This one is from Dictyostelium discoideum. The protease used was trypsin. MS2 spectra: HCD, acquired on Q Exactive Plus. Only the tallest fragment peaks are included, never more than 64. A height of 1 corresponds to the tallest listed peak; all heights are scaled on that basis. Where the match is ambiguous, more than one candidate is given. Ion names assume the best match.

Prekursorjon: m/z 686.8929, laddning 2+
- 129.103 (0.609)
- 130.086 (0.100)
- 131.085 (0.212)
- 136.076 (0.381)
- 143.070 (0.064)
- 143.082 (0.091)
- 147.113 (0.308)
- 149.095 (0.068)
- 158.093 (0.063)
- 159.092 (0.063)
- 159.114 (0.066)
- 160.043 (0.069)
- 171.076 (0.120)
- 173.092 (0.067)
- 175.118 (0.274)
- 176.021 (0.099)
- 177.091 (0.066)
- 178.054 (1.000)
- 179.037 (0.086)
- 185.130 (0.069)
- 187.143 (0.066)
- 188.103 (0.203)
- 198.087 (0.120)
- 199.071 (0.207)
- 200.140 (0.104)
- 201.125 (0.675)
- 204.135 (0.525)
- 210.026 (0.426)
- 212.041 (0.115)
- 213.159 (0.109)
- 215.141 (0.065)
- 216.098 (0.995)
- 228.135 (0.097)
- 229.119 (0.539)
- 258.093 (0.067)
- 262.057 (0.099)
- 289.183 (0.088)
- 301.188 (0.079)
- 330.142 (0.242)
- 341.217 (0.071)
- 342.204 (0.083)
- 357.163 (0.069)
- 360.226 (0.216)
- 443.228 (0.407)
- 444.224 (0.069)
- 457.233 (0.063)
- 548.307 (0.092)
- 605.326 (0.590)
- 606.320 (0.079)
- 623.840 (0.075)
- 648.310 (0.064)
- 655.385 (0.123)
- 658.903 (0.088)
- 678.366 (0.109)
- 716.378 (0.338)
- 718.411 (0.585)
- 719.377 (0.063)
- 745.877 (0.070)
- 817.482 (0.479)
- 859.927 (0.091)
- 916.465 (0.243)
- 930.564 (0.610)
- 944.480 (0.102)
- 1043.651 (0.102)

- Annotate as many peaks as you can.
    147.113 y1
  204.135 y2
  360.226 y4
  548.307 y6
  605.326 y7
  718.411 y8
  817.482 y9
  930.564 y10
  1043.651 y11
  216.098 b2
  330.142 b3
  443.228 b4
  655.385 b6
  129.103 y1-H2O
  130.086 y1-NH3
  198.087 b2-H2O
  199.071 b2-NH3
  188.103 a2
  200.140 int NI-CO
  213.159 int LV
  228.135 int NI
  341.217 int NIL

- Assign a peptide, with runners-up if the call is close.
  NTNILVLGSTGVGK - very high, 99%

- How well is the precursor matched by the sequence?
  Compared with the calculated m/z (686.8934), the error amounts to -0.7 ppm.

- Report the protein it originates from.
  AAA ATPase domain-containing protein (DD8-14, Q58A41), residues 77 to 90.

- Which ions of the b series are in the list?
  b2, b3, b4 and b6.